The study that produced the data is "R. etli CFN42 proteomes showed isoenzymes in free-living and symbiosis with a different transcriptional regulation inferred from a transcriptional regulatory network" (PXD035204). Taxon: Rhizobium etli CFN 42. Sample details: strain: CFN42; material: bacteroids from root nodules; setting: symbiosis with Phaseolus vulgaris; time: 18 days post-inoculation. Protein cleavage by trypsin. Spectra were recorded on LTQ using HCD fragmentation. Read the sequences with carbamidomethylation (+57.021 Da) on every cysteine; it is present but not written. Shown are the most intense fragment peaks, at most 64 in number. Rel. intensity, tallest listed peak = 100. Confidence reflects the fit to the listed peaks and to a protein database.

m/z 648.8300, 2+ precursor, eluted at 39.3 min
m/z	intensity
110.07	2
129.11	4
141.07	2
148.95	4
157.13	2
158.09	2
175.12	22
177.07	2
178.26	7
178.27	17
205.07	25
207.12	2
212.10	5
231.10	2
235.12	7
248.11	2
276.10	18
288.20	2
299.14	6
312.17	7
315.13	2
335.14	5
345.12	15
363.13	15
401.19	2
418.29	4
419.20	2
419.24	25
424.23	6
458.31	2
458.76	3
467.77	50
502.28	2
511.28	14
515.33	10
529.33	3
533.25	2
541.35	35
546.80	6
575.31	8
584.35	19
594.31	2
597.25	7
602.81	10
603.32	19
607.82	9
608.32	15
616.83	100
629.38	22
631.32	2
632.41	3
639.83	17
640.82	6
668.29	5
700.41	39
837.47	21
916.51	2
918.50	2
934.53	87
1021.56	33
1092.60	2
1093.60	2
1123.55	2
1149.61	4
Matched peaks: imm H = 110.07 | b2-CH4SO = 141.07 | y1-NH3 = 158.09 | y1 = 175.12 | a2 = 177.07 | b2 = 205.07 | int PH-CO = 207.12 | b3-CH4SO = 212.10 | int PH = 235.12 | a3 = 248.11 | b3 = 276.10 | y2 = 288.20 | b4-CH4SO = 299.14 | a4 = 335.14 | b4-H2O = 345.12 | b4 = 363.13 | y8²⁺ = 419.24 | y4 = 458.31 | y9²⁺ = 467.77 | y10-H2O²⁺ = 502.28 | y10²⁺ = 511.28 | y5 = 515.33 | b6-CH4SO = 533.25 | y11²⁺ = 546.80 | y12²⁺ = 575.31 | b6 = 597.25 | precursor-CH4SO²⁺ = 616.83 | y6 = 629.38 | precursor-H2O²⁺ = 639.83 | b7 = 668.29 | y7 = 700.41 | y8 = 837.47 | y9 = 934.53 | y10 = 1021.56 | y11 = 1092.60 | y11+i = 1093.60 | y12 = 1149.61
Candidate sequences:
- M(ox)GASPHANGGLLR | 0.99
Modified residues: oxidation on M1
Monoisotopic mass: 1295.6405 Da
Error: +3.8 ppm
Intensity explained: 76%
Protein: Probable phosphoketolase (RHE_CH03442, Q2K4N7)
Species: Rhizobium etli
Precursor neutral mass: 1295.645 Da
Order not fixed by the main ion series: G10-L11